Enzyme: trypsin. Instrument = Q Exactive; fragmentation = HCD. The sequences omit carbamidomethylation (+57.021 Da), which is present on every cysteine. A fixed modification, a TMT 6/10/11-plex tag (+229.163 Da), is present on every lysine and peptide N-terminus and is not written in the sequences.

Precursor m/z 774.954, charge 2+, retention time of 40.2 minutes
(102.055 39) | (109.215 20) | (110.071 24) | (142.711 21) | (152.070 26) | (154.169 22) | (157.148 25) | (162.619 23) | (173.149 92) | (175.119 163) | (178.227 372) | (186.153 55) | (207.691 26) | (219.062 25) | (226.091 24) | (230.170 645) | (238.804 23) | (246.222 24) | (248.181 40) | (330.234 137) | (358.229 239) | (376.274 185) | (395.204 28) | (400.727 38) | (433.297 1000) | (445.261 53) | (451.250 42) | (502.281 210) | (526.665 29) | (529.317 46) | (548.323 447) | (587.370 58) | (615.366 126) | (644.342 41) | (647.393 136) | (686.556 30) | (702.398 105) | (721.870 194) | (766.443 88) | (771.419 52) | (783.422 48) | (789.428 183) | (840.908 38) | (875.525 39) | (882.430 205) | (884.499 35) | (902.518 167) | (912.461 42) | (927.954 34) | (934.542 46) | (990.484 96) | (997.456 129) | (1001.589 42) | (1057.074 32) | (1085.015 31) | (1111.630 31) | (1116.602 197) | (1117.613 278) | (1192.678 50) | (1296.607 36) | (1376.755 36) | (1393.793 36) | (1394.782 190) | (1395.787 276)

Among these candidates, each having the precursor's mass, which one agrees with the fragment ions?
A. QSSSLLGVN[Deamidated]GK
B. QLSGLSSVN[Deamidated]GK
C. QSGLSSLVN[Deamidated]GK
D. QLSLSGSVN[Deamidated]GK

C - QSGLSSLVN[Deamidated]GK.

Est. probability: 0.99
Identified fragments:
- 433.297: y_2
- 230.170: tag ion
- 548.323: y_3
- 358.229: b_1
- 502.281: b_3
- 1116.602: b_9
- 376.274: y_1
- 789.428: b_6
- 902.518: b_7
- 330.234: a_1
- 647.393: y_4
- 615.366: b_4
- 702.398: b_5
- 766.443: precursor-NH3²⁺
- 587.370: a_4
- 445.261: b_2
- 771.419: b_6-H2O
- 934.542: y_7
- 1001.589: b_8
- 884.499: b_7-H2O